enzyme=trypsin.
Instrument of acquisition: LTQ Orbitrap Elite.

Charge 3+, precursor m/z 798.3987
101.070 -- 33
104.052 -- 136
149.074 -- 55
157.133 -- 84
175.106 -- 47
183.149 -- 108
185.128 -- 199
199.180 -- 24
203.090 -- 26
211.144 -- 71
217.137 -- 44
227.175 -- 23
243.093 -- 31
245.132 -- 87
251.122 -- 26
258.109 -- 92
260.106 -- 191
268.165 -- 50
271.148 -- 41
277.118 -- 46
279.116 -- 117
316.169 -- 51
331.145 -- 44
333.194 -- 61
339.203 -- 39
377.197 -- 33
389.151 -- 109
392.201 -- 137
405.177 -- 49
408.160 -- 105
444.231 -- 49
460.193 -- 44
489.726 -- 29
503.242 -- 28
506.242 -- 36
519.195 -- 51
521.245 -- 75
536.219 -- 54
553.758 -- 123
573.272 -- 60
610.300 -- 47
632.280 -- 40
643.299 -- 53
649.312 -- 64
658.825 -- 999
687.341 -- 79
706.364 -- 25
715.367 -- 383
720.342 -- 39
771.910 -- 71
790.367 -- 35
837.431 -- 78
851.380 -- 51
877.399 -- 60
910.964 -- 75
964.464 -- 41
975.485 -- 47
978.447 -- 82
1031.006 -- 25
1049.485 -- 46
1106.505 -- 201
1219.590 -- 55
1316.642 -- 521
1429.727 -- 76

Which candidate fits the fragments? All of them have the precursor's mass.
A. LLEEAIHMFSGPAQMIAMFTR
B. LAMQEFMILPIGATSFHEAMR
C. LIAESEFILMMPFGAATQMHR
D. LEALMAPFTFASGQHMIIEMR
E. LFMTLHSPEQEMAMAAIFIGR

Which one? B, LAMQEFMILPIGATSFHEAMR.

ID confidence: confident
Interpreted peaks: y3 (377.197); y4 (506.242); y5 (643.299); y6 (790.367); y7 (877.399); y8 (978.447); y8^2 (489.726); y9 (1049.485); y10 (1106.505); y10^2 (553.758); y11 (1219.590); y11^2 (610.300); y12 (1316.642); y12^2 (658.825); y13 (1429.727); y13^2 (715.367); y14^2 (771.910); y15^2 (837.431); y16^2 (910.964); y17^2 (975.485); b2 (185.128); b3 (316.169); b4 (444.231); b5 (573.272); b6 (720.342); b7 (851.380); b8 (964.464); y13-H2O^2 (706.364); y18-NH3^2 (1031.006); a2 (157.133); LP-CO internal (183.149); IL-CO internal (199.180); LP internal (211.144); MI-CO internal (217.137); IL internal (227.175); MI internal (245.132); FM-CO internal (251.122); QE internal (258.109); MQ internal (260.106); PIG internal (268.165); EF internal (277.118); FM internal (279.116); AMQ internal (331.145); PIGA internal (339.203); MQE internal (389.151); FMI internal (392.201); QEF internal (405.177); EFM internal (408.160); EFMI internal (521.245); MQEF internal (536.219); imm. Q (101.070); imm. M (104.052)